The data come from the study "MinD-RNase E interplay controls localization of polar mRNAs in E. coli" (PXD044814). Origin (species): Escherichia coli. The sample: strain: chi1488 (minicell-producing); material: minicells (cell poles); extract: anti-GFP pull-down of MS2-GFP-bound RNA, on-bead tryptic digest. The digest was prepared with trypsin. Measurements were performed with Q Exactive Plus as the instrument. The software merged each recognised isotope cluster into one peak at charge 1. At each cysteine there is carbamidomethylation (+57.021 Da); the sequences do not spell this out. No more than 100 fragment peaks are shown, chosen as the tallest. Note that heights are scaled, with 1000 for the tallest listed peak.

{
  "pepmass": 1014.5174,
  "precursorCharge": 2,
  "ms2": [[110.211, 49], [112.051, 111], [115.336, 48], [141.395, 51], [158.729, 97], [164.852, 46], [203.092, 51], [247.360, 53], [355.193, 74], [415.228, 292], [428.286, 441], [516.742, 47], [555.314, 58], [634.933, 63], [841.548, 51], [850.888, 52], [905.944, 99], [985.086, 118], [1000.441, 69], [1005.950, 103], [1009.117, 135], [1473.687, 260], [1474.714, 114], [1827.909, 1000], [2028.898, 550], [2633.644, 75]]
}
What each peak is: y4 = 415.228; y17 = 1827.909; b6 = 555.314; y17-NH3^2+ = 905.944
Likeliest peptide: VTPVGTPVTEEDFLQPGNK
Conf.: 60%
Close rivals: none in contention